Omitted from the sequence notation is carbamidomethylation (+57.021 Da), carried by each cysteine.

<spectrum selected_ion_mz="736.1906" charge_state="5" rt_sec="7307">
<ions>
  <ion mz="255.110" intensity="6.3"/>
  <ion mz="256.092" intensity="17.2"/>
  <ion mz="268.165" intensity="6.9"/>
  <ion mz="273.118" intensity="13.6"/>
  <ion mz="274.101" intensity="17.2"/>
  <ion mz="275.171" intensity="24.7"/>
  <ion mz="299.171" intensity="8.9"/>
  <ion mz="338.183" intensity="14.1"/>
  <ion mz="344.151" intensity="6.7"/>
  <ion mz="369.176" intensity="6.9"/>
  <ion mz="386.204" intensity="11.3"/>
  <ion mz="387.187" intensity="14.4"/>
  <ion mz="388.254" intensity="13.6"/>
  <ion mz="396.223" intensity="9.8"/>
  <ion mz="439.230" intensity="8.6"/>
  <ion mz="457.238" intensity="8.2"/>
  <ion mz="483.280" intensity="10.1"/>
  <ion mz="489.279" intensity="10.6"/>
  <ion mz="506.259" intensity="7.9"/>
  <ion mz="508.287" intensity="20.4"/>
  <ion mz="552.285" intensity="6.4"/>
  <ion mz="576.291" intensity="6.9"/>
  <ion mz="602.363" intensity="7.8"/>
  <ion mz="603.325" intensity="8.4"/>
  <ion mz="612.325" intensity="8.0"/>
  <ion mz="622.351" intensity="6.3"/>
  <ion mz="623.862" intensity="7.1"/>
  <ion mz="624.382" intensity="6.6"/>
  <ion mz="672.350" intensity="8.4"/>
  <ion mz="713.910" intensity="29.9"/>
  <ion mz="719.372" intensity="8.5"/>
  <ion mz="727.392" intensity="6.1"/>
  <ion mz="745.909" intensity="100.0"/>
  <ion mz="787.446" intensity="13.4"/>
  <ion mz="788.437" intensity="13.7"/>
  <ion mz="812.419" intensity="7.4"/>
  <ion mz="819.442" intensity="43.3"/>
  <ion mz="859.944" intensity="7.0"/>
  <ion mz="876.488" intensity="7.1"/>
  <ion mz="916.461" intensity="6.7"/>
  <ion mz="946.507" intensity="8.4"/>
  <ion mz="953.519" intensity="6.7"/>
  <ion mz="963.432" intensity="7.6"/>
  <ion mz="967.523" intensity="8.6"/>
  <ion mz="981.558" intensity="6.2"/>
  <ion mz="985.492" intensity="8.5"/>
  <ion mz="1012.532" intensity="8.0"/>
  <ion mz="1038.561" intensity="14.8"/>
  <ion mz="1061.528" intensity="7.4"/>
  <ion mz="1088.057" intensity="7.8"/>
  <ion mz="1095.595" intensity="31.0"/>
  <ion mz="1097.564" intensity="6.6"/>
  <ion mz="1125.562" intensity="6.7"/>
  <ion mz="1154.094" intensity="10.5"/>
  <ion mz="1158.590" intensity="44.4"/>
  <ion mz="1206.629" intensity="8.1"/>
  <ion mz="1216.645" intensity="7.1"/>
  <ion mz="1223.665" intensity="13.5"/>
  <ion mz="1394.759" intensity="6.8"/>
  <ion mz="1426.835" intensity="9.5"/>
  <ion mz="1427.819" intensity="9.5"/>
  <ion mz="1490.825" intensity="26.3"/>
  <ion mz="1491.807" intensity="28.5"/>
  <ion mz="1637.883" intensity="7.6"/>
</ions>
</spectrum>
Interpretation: NKRPIDAAVISVTQFHAGDATNIVPDSAWIGGTVR
Confidence: good, 90%
Intensity explained: 16%
Protein match: Hippurate hydrolase (Benzoylglycine amidohydrolase) (Hippuricase) (hipO, Q1LIJ5)
Residues: 224-258
Precursor neutral mass: 3675.917 Da
Stretches of unproven order: N1-V9, I10-G18, D19-N22, I23-V24, S27-A28, G31-R35
Ion assignments:
  483.28 b9(2+)
  489.28 y5
  602.36 y6
  623.86 b12-H2O(2+)
  788.44 y7
  946.51 y9
  953.52 b18(2+)
  1061.53 y10
  1088.06 b21-H2O(2+)
  1154.09 b22(2+)
  1158.59 y11

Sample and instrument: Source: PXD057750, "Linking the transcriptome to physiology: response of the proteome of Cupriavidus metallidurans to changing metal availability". The sample was taken from Cupriavidus metallidurans CH34. Proteins were digested with trypsin. Spectra were acquired by HCD fragmentation; the instrument was Orbitrap Exploris 480.